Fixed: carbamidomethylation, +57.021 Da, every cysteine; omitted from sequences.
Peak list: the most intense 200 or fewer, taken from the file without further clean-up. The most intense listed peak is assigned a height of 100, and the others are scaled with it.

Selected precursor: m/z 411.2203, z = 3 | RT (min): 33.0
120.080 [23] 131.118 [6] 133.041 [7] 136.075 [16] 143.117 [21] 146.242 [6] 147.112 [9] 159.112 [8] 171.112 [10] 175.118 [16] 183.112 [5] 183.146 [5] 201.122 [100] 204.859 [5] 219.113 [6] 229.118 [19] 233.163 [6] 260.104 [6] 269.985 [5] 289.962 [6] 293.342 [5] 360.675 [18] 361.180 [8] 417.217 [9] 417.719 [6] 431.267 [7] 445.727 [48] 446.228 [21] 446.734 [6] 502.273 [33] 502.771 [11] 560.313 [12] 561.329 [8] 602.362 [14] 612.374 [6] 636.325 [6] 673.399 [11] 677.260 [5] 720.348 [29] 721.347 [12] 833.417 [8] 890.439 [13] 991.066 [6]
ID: DLLGLCEQKR
Conf.: 0.99
Theoretical neutral mass: 1230.6391 Da
Backbone bonds with an ion: 7 of 9
Protein's organism: Caenorhabditis elegans
Precursor neutral mass: 1230.639 Da
Assignments: 175.118 [y1], 431.267 [y3], 560.313 [y4], 720.348 [y5], 360.675 [y5^2+], 417.217 [y6^2+], 445.727 [y7^2+], 502.273 [y8^2+], 229.118 [b2], 201.122 [a2], 143.117 [int(LG-28)], 171.112 [int(LG)], 133.041 [immonium C(cam)], 361.180 [y5^2+ M+1], 417.719 [y6^2+ M+1], 446.228 [y7^2+ M+1], 446.734 [y7^2+ M+2], 502.771 [y8^2+ M+1], 721.347 [y5 M+1]

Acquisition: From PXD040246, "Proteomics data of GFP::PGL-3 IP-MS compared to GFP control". Sampled organism(s): Caenorhabditis elegans. Recorded for this sample: material: embryos; treatment: heat stress (26 °C); extract: GFP-Trap immunoprecipitation. The proteins had been digested by trypsin. These are HCD spectra acquired on Orbitrap Exploris 480.